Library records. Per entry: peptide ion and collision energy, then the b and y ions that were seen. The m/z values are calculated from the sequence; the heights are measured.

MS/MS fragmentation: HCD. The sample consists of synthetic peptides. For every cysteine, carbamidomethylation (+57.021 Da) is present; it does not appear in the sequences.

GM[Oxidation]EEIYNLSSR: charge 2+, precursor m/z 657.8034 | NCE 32
175.12	60	y(1)
205.06	370	b(2)
262.15	70	y(2)
334.11	180	b(3)
349.18	210	y(3)
462.27	140	y(4)
463.15	160	b(4)
576.23	20	b(5)
576.31	330	y(5)
739.37	999	y(6)
852.46	589	y(7)
981.50	420	y(8)
1110.54	659	y(9)

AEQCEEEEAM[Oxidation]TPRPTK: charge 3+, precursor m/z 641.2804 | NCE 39
147.11	110	y(1)
201.09	410	b(2)
248.16	50	y(2)
299.69	50	y(5)++
329.15	110	b(3)
345.21	210	y(3)
350.21	30	y(6)++
423.73	50	y(7)++
459.25	70	y(8)++
489.18	40	b(4)
501.31	70	y(4)
523.77	50	y(9)++
588.29	40	y(10)++
598.37	999	y(5)
652.81	40	y(11)++
699.41	549	y(6)
717.33	20	y(12)++
797.35	30	y(13)++
846.45	220	y(7)
876.30	20	b(7)
917.49	230	y(8)
1005.35	20	b(8)
1046.53	140	y(9)
1175.57	80	y(10)
1304.62	60	y(11)
1433.66	20	y(12)

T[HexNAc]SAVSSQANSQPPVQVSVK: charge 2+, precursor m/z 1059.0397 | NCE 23
147.11	20	y(1)
246.18	20	y(2)
333.21	170	y(3)
432.28	70	y(4)
560.34	100	y(5)
734.89	20	y(14)++
756.46	40	y(7)
778.41	60	y(15)++
827.94	30	y(16)++
853.51	999	y(8)
863.46	30	y(17)++
981.57	60	y(9)
1068.60	80	y(10)
1182.65	90	y(11)
1253.68	90	y(12)
1381.74	30	y(13)
1468.78	20	y(14)
1555.81	30	y(15)

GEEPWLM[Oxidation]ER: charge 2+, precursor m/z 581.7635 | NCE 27
175.12	20	y(1)
187.07	330	b(2)
304.16	40	y(2)
316.11	70	b(3)
375.68	50	y(5)++
424.21	999	y(6)++
451.20	120	y(3)
488.73	20	y(7)++
564.28	170	y(4)
750.36	130	y(5)
847.41	539	y(6)
976.46	70	y(7)

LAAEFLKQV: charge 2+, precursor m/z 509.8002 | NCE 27
118.09	100	y(1)
185.13	999	b(2)
246.14	140	y(2)
256.17	240	b(3)
317.70	20	y(5)++
374.24	340	y(3)
385.21	130	b(4)
417.74	60	y(7)++
451.26	60	b(8)++
453.26	20	y(8)++
487.32	180	y(4)
532.28	150	b(5)
634.39	340	y(5)
645.36	90	b(6)
763.43	190	y(6)
773.46	70	b(7)
834.47	599	y(7)
901.51	110	b(8)
905.51	230	y(8)